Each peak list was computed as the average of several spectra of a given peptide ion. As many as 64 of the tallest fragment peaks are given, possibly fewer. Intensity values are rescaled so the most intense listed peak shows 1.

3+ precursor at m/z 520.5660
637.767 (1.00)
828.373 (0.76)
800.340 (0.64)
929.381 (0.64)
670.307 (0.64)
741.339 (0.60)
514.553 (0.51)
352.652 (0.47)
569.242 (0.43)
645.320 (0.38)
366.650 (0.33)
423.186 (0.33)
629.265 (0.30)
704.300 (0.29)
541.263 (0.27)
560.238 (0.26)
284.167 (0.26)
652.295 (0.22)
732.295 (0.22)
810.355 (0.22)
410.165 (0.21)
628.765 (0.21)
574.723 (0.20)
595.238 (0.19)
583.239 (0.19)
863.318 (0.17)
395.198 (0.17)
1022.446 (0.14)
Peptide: GDIHDGHSAEEQHK (99%)
Mods: none | Formula: C63H94N22O25 | Monoisotopic mass: 1558.6760 Da | Bond coverage: 10 of 13
Peak identities: y_2 284.167, b_7++ 366.650, y_3-NH3 395.198, b_8++ 410.165, b_4 423.186, prec-H2O+++ 514.553, y_4 541.263, y_10-H2O++ 560.238, y_10++ 569.242, b_11++ 574.723, b_6 595.238, y_11-H2O++ 628.765, y_11-H2O++ 13C 629.265, y_11++ 637.767, y_5-H2O 652.295, y_5 670.307, a_7 704.300, b_7 732.295, y_6 741.339, y_7-H2O 810.355, y_7 828.373, y_9 1022.446

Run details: The sample is from Zea mays. Note that fragmentation was by CID.